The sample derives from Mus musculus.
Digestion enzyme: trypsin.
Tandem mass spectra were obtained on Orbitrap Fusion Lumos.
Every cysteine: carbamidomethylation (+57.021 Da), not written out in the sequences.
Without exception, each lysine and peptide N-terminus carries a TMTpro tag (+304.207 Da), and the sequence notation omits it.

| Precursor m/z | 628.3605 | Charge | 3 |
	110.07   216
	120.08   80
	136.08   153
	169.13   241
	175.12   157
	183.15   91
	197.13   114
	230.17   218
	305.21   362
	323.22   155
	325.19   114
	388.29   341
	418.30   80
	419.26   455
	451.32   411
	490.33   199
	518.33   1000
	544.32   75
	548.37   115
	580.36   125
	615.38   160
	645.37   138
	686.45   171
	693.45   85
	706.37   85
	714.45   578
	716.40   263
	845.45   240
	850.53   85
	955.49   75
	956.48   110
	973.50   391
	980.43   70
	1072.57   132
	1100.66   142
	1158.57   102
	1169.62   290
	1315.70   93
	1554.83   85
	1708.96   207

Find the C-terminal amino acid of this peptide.
Arginine (R)

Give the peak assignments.
175.12 (y1+), 544.32 (y4+), 645.37 (y5+), 716.40 (y6+), 845.45 (y7+), 973.50 (y8+), 1072.57 (y9+), 1169.62 (y10+), 419.26 (b1+), 518.33 (b2+), 615.38 (b3+), 714.45 (b4+), 1708.96 (b13+), 955.49 (y8-H2O+), 956.48 (y8-NH3+), 490.33 (a2+), 686.45 (a4+), 169.13 (VP-CO internal), 197.13 (VP internal), 325.19 (PVQ internal), 305.21 (tag ion)

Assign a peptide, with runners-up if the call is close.
NVPVPVQEATLQQR
Match confidence: near certain, 99%

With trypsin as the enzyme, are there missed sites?
There are none.

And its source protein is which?
SH3 and PX domain-containing protein 2B (Sh3pxd2b, A2AAY5), residues 739 to 752.

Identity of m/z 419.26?
The m/z 419.26 peak is b1+, meaning the first residue (N), charge 1+.

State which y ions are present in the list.
y1, y4, y5, y6, y7, y8, y9 and y10.